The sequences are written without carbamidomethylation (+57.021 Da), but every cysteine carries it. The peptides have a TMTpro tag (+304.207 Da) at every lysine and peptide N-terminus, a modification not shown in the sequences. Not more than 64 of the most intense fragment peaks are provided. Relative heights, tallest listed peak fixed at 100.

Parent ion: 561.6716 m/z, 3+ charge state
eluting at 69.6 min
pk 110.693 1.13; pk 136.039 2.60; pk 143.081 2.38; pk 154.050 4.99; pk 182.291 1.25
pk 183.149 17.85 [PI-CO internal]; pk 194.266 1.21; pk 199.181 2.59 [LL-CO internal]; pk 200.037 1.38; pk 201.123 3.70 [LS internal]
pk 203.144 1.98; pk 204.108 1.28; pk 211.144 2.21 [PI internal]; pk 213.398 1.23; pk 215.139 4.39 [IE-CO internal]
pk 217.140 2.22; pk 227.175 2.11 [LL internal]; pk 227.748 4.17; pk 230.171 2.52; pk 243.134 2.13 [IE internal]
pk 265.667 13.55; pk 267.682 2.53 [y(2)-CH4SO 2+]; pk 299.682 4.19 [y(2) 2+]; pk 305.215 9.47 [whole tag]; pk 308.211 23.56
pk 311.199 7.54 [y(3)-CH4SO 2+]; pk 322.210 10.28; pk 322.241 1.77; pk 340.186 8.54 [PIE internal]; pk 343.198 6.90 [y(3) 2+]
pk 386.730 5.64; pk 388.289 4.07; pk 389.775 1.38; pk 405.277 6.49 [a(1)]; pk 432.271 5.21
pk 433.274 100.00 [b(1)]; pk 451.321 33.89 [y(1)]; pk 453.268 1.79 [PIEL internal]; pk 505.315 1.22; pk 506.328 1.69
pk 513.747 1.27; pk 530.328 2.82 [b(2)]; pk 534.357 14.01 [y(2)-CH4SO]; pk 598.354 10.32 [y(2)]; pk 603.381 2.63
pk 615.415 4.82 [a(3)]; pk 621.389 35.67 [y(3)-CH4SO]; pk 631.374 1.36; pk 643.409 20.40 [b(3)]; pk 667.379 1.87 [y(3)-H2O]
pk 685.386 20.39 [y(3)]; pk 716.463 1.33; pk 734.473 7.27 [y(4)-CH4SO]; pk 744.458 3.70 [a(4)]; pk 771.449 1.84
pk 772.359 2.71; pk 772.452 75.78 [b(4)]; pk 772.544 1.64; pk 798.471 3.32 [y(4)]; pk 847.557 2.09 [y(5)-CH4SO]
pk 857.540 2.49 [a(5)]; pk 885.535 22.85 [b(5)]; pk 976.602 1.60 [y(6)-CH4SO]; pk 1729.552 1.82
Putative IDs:
* QPIELLSM[+15.9949]K: very strong
Mods: oxidation on M8; Chemical formula: C63[13C]14H133N13[15N]4O21S; Monoisotopic mass: 1681.9934 Da; Mass error: -0.2 ppm; From protein: Pre-mRNA-splicing factor SPF27 (BCAS2, O75934); Residues: 77-85; Order taken from the database: none

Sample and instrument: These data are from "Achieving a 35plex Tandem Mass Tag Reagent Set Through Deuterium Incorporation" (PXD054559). In terms of species, the sample is from Homo sapiens. Sample conditions: material: cells. The proteins underwent trypsin digestion. Tandem mass spectra were obtained by HCD.